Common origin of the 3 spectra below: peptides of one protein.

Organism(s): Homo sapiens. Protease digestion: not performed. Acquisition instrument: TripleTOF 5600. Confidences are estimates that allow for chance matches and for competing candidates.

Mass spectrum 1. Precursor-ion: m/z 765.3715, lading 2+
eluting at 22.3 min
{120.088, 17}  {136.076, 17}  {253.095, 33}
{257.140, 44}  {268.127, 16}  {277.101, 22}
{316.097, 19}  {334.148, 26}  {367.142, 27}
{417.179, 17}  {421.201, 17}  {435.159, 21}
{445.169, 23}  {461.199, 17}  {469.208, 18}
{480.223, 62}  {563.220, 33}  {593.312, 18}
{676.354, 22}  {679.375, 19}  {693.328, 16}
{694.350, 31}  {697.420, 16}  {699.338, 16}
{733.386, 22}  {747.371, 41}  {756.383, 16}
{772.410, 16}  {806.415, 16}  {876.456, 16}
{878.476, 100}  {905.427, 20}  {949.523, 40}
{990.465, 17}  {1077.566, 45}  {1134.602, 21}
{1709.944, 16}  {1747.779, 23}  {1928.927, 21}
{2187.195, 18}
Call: DHGGIITAIAQGM(+15.99)ET
Probability: 99%
Interpreted peaks: 253.095 = b2; 367.142 = b4; 435.159 = y4-H2O; 480.223 = b5; 563.220 = y5-H2O; 593.312 = b6; 676.354 = b7-H2O; 694.350 = b7; 699.338 = y14-NH3 2+; 747.371 = b8-H2O; 878.476 = b9; 949.523 = b10; 1077.566 = b11; 1134.602 = b12

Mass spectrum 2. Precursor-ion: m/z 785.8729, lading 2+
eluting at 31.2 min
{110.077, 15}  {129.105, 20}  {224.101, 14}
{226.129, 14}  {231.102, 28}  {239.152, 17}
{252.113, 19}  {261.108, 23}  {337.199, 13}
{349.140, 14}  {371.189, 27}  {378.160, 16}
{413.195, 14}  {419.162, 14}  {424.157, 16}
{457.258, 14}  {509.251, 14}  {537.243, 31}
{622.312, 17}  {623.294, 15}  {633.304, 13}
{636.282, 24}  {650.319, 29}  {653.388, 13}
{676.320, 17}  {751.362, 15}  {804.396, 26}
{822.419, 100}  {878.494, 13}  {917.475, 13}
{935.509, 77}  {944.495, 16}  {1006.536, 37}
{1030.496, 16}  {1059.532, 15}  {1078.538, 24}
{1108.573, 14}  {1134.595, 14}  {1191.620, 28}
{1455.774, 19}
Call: GDHGGIITAIAQGMET
Probability: 90%
Interpreted peaks: 231.102 = y2-H2O; 419.162 = y4-H2O; 424.157 = b5; 509.251 = a6; 537.243 = b6; 650.319 = b7; 751.362 = b8; 804.396 = b9-H2O; 822.419 = b9; 917.475 = b10-H2O; 935.509 = b10; 1006.536 = b11; 1134.595 = b12; 1191.620 = b13

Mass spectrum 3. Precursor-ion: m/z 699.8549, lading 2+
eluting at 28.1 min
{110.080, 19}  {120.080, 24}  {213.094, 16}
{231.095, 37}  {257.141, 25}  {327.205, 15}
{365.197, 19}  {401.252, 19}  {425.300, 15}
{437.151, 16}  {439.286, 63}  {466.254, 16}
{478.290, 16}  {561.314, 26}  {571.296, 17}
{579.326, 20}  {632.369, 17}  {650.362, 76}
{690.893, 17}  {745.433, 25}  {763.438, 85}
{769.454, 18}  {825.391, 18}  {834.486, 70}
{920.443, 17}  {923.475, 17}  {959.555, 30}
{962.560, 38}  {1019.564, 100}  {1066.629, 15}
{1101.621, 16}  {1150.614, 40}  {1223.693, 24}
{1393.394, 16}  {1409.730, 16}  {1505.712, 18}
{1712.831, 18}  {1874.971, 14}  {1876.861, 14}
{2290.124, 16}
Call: HGGIITAIAQGMET
Probability: 99%
Interpreted peaks: 231.095 = y2-H2O; 365.197 = b4; 561.314 = b6-H2O; 579.326 = b6; 650.362 = b7; 745.433 = b8-H2O; 763.438 = b8; 834.486 = b9; 962.560 = b10; 1019.564 = b11; 1150.614 = b12

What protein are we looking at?
Sortilin-related receptor (SORL1, Q92673).